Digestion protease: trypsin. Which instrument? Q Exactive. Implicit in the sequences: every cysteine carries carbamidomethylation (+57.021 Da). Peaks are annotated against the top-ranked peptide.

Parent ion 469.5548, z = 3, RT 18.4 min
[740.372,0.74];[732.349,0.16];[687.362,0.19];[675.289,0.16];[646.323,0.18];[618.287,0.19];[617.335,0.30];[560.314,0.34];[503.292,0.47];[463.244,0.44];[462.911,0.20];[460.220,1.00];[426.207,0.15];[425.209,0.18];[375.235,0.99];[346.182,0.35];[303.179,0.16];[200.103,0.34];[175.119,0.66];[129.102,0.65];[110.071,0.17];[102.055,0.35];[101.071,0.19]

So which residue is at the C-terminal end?
It is arginine (R).

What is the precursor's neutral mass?
1405.643 Da, obtained as 3 × (m/z − 1.00728).

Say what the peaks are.
mz,ion
101.071,immonium Q
102.055,immonium E
175.119,y1
375.235,y3
503.292,y4
560.314,y5
617.335,y6
675.289,b6

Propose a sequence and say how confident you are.
* KSEQSDDGGQSLR	99%

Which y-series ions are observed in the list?
y1, y3, y4, y5 and y6.

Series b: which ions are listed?
b6.